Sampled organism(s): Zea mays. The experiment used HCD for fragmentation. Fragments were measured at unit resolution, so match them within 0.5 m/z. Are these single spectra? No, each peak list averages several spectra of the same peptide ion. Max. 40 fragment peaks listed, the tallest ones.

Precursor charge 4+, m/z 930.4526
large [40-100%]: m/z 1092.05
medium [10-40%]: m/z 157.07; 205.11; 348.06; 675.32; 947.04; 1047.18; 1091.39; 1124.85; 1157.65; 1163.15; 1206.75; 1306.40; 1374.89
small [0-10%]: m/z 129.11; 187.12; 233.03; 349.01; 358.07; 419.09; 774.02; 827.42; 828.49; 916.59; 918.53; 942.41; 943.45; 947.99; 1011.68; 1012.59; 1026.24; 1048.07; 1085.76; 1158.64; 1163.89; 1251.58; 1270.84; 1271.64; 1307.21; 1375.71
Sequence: TMDVPVNTLHAQGYVSIGC[+57.0215]EPC[+57.0215]TRPVLPGQHER - 0.90
Modifications: carbamidomethylation on C19 and carbamidomethylation on C22 | Monoisotopic mass: 3717.7814 Da | Cleavages seen: 9 of 32 | Order not shown by the fragments: T1-M2, V4-L9, Q12-V15, S16-I17, C19-E20, P21-R33
Matched peaks:
157.07 → y1-H2O
205.11 → a2
233.03 → b2
348.06 → b3
774.02 → y13 2+
942.41 → b18 2+
947.04 → y16 2+
1047.18 → y18 2+
1091.39 → b10-NH3
1124.85 → y30 3+
1163.15 → y31 3+
1270.84 → y22 2+
1306.40 → y23 2+
1374.89 → y24 2+